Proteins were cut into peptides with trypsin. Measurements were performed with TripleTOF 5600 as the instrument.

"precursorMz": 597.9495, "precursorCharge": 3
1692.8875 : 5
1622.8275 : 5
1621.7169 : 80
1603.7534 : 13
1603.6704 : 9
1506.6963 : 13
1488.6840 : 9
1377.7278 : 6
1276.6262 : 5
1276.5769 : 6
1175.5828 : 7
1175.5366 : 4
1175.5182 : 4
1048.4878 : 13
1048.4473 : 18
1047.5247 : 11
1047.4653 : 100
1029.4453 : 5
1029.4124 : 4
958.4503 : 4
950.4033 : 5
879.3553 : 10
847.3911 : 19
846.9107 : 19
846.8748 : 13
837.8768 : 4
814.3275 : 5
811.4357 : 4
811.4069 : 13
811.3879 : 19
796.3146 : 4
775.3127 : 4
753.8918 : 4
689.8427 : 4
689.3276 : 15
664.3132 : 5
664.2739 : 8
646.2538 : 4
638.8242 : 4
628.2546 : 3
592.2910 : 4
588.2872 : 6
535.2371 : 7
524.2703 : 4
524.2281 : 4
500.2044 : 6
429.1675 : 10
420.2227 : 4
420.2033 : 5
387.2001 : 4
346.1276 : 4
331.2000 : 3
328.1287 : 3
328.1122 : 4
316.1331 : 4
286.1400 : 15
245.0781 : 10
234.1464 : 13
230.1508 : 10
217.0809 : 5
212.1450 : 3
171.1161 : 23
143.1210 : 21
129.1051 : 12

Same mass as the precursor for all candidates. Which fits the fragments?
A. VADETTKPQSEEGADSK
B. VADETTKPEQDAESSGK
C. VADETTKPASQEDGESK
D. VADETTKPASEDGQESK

C, sequence VADETTKPASQEDGESK. Count the b and y ions that match: 16 for A, 14 for B, 19 for C and 16 for D.

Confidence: near certain, 99%
What each peak is:
- 129.11: y1-H2O
- 143.12: a2
- 171.12: b2
- 217.08: internal ES
- 230.15: internal TK
- 234.15: y2
- 245.08: internal DE
- 286.14: b3
- 328.11: internal DET-H2O
- 331.20: internal TTK
- 346.13: internal DET
- 420.20: y4
- 524.23: y10 2+
- 535.24: y5
- 588.29: y11 2+
- 592.29: p-NH3 3+
- 628.25: internal PASQED
- 638.82: y12 2+
- 646.25: y6-H2O
- 664.27: y6
- 689.33: y13 2+
- 775.31: y7-NH3
- 811.39: y15 2+
- 814.33: b16-H2O 2+
- 837.88: y16-H2O 2+
- 846.87: y16 2+
- 879.36: y8
- 950.40: y9
- 1029.45: y10-H2O
- 1047.47: y10
- 1175.54: y11
- 1276.58: y12
- 1488.68: y14-H2O
- 1506.70: y14
- 1603.67: y15-H2O
- 1621.72: y15